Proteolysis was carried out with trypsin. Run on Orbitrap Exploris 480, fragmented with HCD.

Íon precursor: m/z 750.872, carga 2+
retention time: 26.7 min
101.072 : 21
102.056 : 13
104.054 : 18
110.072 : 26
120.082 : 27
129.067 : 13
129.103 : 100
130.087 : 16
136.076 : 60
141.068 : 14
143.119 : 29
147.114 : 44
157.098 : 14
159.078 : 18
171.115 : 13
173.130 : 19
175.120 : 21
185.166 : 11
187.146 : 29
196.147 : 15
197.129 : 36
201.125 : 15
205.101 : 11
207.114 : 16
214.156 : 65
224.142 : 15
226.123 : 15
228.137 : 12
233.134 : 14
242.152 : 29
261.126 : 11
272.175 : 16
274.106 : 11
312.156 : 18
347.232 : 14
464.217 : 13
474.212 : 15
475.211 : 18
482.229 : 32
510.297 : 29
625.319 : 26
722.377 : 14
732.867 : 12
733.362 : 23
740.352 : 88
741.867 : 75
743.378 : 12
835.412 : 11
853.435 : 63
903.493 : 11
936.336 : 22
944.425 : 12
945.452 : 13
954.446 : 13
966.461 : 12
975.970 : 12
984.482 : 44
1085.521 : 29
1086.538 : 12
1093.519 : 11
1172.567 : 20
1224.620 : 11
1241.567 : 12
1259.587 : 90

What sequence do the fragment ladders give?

The neutral mass calculated from the precursor m/z 750.872 and charge 2+ is 1499.729 Da.

Starting from water plus a proton (19.018), the y series reads from the C-terminus:
y1 147.114: +128.096 = K
y3 347.232: +200.118 = perhaps L/I + S, or T + V (order unknown)
y4 510.297: +163.065 = Y
y5 625.319: +115.022 = D
y6 740.352: +115.033 = perhaps D
y7 853.435: +113.083 = L/I
y8 984.482: +131.047 = M
y9 1085.521: +101.039 = T
y10 1172.567: +87.046 = S
y11 1259.587: +87.020 = S
Last y -> MH+ (whole peptide): 241.15 = perhaps L/I + Q (order unknown)

The steps fix [gap 241.15]SSTML[gap 115.033]DY[gap 200.118]K, where a mass stands for residues that they leave open. L = Leu or Ile.

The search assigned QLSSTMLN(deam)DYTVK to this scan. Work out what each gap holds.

241.15 Da is QL, whose residues add up to 241.143.
115.033 Da is N(deam), whose residues add up to 115.027.
200.118 Da is TV, whose residues add up to 200.116.
The peptide's calculated mass is 1499.718 Da.

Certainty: very high
Ions assigned: a1 (101.072) | imm M (104.054) | y1-H2O (129.103) | y1-NH3 (130.087) | imm Y (136.076) | y1 (147.114) | int. LS-CO (173.130) | int. LS (201.125) | a2 (214.156) | b2-H2O (224.142) | b2 (242.152) | b3-NH3 (312.156) | y3 (347.232) | y4 (510.297) | y5 (625.319) | y6 (740.352) | p-H2O^2 (741.867) | b7-H2O (743.378) | y7 (853.435) | y8-H2O (966.461) | y8 (984.482) | y9 (1085.521) | y10 (1172.567) | y11-H2O (1241.567) | y11 (1259.587)